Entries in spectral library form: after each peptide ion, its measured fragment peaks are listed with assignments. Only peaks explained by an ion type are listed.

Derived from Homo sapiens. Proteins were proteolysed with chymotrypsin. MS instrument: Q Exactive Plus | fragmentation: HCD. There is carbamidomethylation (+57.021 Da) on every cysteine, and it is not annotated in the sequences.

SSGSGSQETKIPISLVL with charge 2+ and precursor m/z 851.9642
    m=101.071;h=13 <immonium Q>
    m=102.055;h=6 <immonium E>
    m=132.102;h=8 <y1>
    m=147.076;h=6 <a2>
    m=175.071;h=8 <b2>
    m=213.159;h=19 <y2-18>
    m=214.082;h=10 <b3-18>
    m=231.170;h=62 <y2>
    m=280.165;h=49 <internal PIS-18>
    m=298.176;h=47 <internal PIS>
    m=300.190;h=22 <internal SLV>
    m=319.123;h=8 <b4>
    m=411.260;h=43 <internal IPIS>
    m=445.167;h=6 <b6-18>
    m=510.328;h=32 <internal PISLV>
    m=573.222;h=8 <b7-18>
    m=580.281;h=12 <b12^2>
    m=591.230;h=7 <b7>
    m=636.824;h=9 <b13^2>
    m=641.425;h=28 <y6>
    m=671.336;h=32 <b14-18^2>
    m=671.837;h=34 <b14-17^2>
    m=680.341;h=26 <b14^2>
    m=702.262;h=7 <b8-18>
    m=720.276;h=14 <b8>
    m=727.877;h=20 <b15-18^2>
    m=736.882;h=13 <b15^2>
    m=737.387;h=14 <b15^2 iso1>
    m=754.501;h=7 <y7>
    m=803.307;h=10 <b9-18>
    m=821.327;h=9 <b9>
    m=931.403;h=6 <b10-18>
    m=949.418;h=20 <b10>
    m=1034.516;h=7 <a11>
    m=1044.494;h=22 <b11-18>
    m=1062.504;h=100 <b11>
    m=1159.569;h=6 <b12>
    m=1272.644;h=20 <b13>
    m=1341.667;h=8 <b14-18>
    m=1342.671;h=8 <b14-18 iso1>
    m=1359.675;h=15 <b14>
    m=1472.771;h=14 <b15>
Chance of being right: 0.99

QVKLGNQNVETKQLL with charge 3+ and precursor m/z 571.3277
    m=101.071;h=84 <a1>
    m=102.055;h=32 <immonium E>
    m=132.102;h=100 <y1>
    m=200.139;h=55 <a2>
    m=211.108;h=20 <b2-17>
    m=228.135;h=23 <b2>
    m=245.186;h=28 <y2>
    m=373.245;h=24 <y3>
    m=375.718;h=21 <b7-18^2>
    m=432.738;h=45 <b8-18^2>
    m=433.231;h=42 <b8-17^2>
    m=471.291;h=28 <internal TKQL>
    m=487.254;h=30 <internal ETKQ>
    m=501.340;h=22 <y4>
    m=602.387;h=48 <y5>
    m=623.353;h=25 <b6-17>
    m=640.376;h=21 <b6>
    m=661.863;h=20 <b12-17^2>
    m=713.418;h=25 <y6-18>
    m=725.388;h=32 <b13-18^2>
    m=731.428;h=73 <y6>
    m=734.396;h=35 <b13^2>
    m=751.408;h=22 <b7-17>
    m=768.432;h=21 <b7>
    m=865.446;h=38 <b8-17>
    m=882.465;h=21 <b8>
Chance of being right: 0.99

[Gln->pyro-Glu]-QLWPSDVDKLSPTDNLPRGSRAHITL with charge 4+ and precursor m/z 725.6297
    m=101.071;h=3 <immonium Q>
    m=110.071;h=3 <immonium H>
    m=132.102;h=3 <y1>
    m=157.098;h=4 <internal PS-28>
    m=159.091;h=79 <immonium W>
    m=185.092;h=3 <internal PS>
    m=197.127;h=5 <a2>
    m=215.138;h=4 <y2-18>
    m=242.149;h=4 <y4^2>
    m=300.118;h=8 <internal PSD>
    m=399.189;h=6 <internal PSDV>
    m=411.202;h=12 <b3>
    m=514.211;h=9 <internal PSDVD>
    m=549.967;h=14 <y15^3>
    m=550.302;h=17 <y15^3 iso1>
    m=623.083;h=46 <y23^4>
    m=623.332;h=44 <y23^4 iso1>
    m=667.885;h=15 <y12^2>
    m=697.713;h=4 <y19^3>
    m=716.884;h=4 <y13-17^2>
    m=769.076;h=8 <y21^3>
    m=775.923;h=10 <y14^2>
    m=798.090;h=18 <y22^3>
    m=824.445;h=72 <y15^2>
    m=830.438;h=100 <y23^3>
    m=867.962;h=33 <y16^2>
    m=892.464;h=5 <y24^3>
    m=924.508;h=18 <y17^2>
    m=988.538;h=5 <y18^2>
    m=1046.072;h=5 <y19^2>
Chance of being right: 0.99

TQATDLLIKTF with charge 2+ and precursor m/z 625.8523
    m=101.071;h=6 <immonium Q>
    m=120.081;h=24 <immonium F>
    m=155.081;h=3 <internal AT-18>
    m=166.086;h=19 <y1>
    m=173.092;h=3 <internal AT>
    m=199.180;h=4 <internal LL-28>
    m=202.118;h=8 <a2>
    m=212.103;h=11 <b2-18>
    m=213.087;h=5 <b2-17>
    m=217.082;h=3 <internal TD>
    m=227.174;h=6 <internal LL>
    m=229.118;h=6 <internal DL>
    m=230.113;h=100 <b2>
    m=242.186;h=20 <internal IK>
    m=249.123;h=6 <y2-18>
    m=267.133;h=28 <y2>
    m=283.140;h=4 <b3-18>
    m=284.124;h=4 <b3-17>
    m=288.117;h=5 <internal ATD>
    m=301.150;h=23 <b3>
    m=330.165;h=11 <internal TDL>
    m=342.201;h=11 <internal DLL>
    m=355.271;h=3 <internal LIK>
    m=377.218;h=6 <y3-18>
    m=395.229;h=46 <y3>
    m=401.202;h=17 <internal ATDL>
    m=402.200;h=4 <b4>
    m=443.249;h=14 <internal TDLL>
    m=455.285;h=4 <internal DLLI>
    m=456.316;h=3 <internal LIKT>
    m=490.301;h=3 <y4-18>
    m=499.215;h=4 <b5-18>
    m=508.312;h=16 <y4>
    m=517.226;h=4 <b5>
    m=566.322;h=3 <y10-18^2>
    m=612.294;h=6 <b6-18>
    m=621.396;h=9 <y5>
    m=630.304;h=5 <b6>
    m=725.380;h=7 <b7-18>
    m=726.371;h=4 <b7-17>
    m=734.483;h=5 <y6>
    m=743.392;h=7 <b7>
    m=849.508;h=5 <y7>
    m=950.554;h=12 <y8>
    m=1003.588;h=7 <y9-18>
    m=1021.590;h=28 <y9>
Chance of being right: 0.99

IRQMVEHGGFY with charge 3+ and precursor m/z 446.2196
    m=101.071;h=2 <immonium Q>
    m=102.055;h=2 <immonium E>
    m=104.053;h=14 <immonium M>
    m=110.071;h=33 <immonium H>
    m=120.081;h=26 <immonium F>
    m=136.076;h=100 <immonium Y>
    m=182.081;h=47 <y1>
    m=195.088;h=3 <internal HG>
    m=201.123;h=4 <internal VE-28>
    m=205.097;h=4 <internal GF>
    m=229.118;h=2 <internal VE>
    m=249.098;h=3 <internal EH-18>
    m=252.109;h=5 <internal HGG>
    m=253.165;h=4 <b2-17>
    m=256.144;h=2 <b4-18^2>
    m=267.108;h=3 <internal EH>
    m=270.191;h=3 <b2>
    m=324.130;h=2 <internal EHG>
    m=381.152;h=2 <internal EHGG>
    m=398.251;h=6 <b3>
    m=399.178;h=1 <internal HGGF>
    m=438.726;h=3 <b7-18^2>
    m=467.238;h=3 <b8-18^2>
    m=476.244;h=39 <b8^2>
    m=495.749;h=4 <b9-18^2>
    m=496.246;h=4 <b9-17^2>
    m=501.297;h=2 <a4>
    m=504.755;h=80 <b9^2>
    m=529.291;h=6 <b4>
    m=578.291;h=6 <b10^2>
    m=600.365;h=3 <a5>
    m=628.361;h=9 <b5>
    m=729.404;h=3 <a6>
    m=757.401;h=28 <b6>
    m=894.455;h=3 <b7>
    m=1008.511;h=2 <b9>
Chance of being right: 0.99

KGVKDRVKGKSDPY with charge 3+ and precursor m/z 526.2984
    m=101.108;h=2 <a1>
    m=129.112;h=2 <immonium R>
    m=136.076;h=7 <immonium Y>
    m=169.098;h=4 <b2-17>
    m=182.081;h=4 <y1>
    m=186.124;h=3 <b2>
    m=267.183;h=1 <b3-18>
    m=268.166;h=2 <b3-17>
    m=279.134;h=100 <y2>
    m=285.192;h=2 <b3>
    m=342.713;h=1 <b6^2>
    m=388.182;h=2 <internal GKSD>
    m=394.163;h=2 <y3>
    m=456.295;h=1 <b8^2>
    m=483.601;h=4 <y13^3>
    m=484.802;h=1 <b9^2>
    m=510.309;h=3 <b5-18>
    m=511.298;h=4 <b5-17>
    m=520.295;h=19 <prec-18^3>
    m=520.624;h=69 <prec-17^3>
    m=528.319;h=3 <b5>
    m=540.342;h=1 <b10-17^2>
    m=548.851;h=7 <b10^2>
    m=582.805;h=2 <y10^2>
    m=583.308;h=2 <y10^2 iso1>
    m=592.365;h=2 <b11^2>
    m=640.876;h=13 <b12-18^2>
    m=641.370;h=30 <b12-17^2>
    m=646.853;h=8 <y11^2>
    m=649.881;h=77 <b12^2>
    m=666.312;h=2 <y6>
    m=696.383;h=7 <y12^2>
    m=698.412;h=2 <b13^2>
    m=715.889;h=5 <y13-18^2>
    m=716.390;h=6 <y13-17^2>
    m=724.897;h=47 <y13^2>
    m=783.477;h=3 <b7>
    m=794.399;h=1 <y7>
    m=951.564;h=1 <b9-17>
Chance of being right: 0.99